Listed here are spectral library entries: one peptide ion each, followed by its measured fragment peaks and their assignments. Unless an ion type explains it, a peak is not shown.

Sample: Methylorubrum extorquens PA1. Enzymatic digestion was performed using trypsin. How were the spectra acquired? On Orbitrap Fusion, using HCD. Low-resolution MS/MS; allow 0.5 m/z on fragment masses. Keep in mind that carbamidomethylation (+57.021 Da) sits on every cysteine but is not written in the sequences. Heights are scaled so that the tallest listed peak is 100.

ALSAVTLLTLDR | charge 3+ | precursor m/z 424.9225
157.14; 71 [a2 or y1-H2O]
175.10; 53 [y1]
185.08; 21 [b2]
254.09; 13 [b3-H2O]
273.13; 13 [y2-NH3]
290.07; 18 [y2]
325.15; 13 [b4-H2O]
343.11; 8 [b4]
403.22; 35 [y3]
404.22; 6 [y3 isotope]
504.25; 100 [y4]
505.26; 23 [y4 isotope]
525.29; 10 [b6-H2O]
543.30; 9 [b6]
599.41; 18 [y5-H2O]
617.38; 50 [y5]
618.37; 17 [y5 isotope]
730.55; 16 [y6]
731.67; 5 [y6 isotope]
831.54; 20 [y7]
832.67; 8 [y7 isotope]
Estimated confidence: very strong, 99%

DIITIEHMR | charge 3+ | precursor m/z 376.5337
158.12; 4 [y1-NH3]
175.04; 20 [y1]
201.09; 100 [a2]
229.08; 6 [b2]
306.12; 9 [y2]
343.29; 14 [y5^2+ or b6^2+]
393.89; 12 [y6^2+]
426.14; 3 [y3-NH3]
443.21; 22 [y3 or b4]
450.34; 2 [y7^2+]
572.26; 42 [y4]
573.24; 10 [y4 isotope]
685.43; 21 [y5 or b6]
786.49; 16 [y6]
787.37; 9 [y6 isotope]
Estimated confidence: very strong, 99%

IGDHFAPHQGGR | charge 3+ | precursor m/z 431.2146
110.18; 38 [H immonium]
158.10; 26 [y1-NH3]
175.26; 85 [y1]
289.17; 70 [y3]
326.26; 85 [y6^2+]
374.92; 24 [y10^3+]
417.30; 80 [y4]
418.40; 26 [y4 isotope]
435.17; 42 [y8^2+]
502.32; 42 [b9^2+]
504.04; 23 [y9^2+]
554.30; 44 [y5]
651.34; 53 [y6]
722.44; 100 [y7]
723.31; 31 [y7 isotope]
869.56; 41 [y8]
Estimated confidence: very strong, 99%

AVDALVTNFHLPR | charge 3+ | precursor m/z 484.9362
120.21; 16 [F immonium]
143.19; 100 [a2]
157.22; 8 [y1-H2O]
171.17; 24 [b2]
175.11; 12 [y1]
272.16; 33 [y2]
286.14; 17 [b3]
385.20; 21 [y3]
392.45; 5 [y6^2+]
443.22; 18 [y7^2+]
492.49; 29 [y8^2+]
504.35; 6 [y4-H2O]
522.31; 29 [y4]
523.32; 8 [y4 isotope]
549.24; 11 [y9^2+]
642.19; 24 [y11^2+]
669.49; 8 [y5]
783.49; 17 [y6]
884.61; 39 [y7]
885.54; 25 [y7 isotope]
983.64; 19 [y8]
984.70; 15 [y8 isotope]
Estimated confidence: very strong, 99%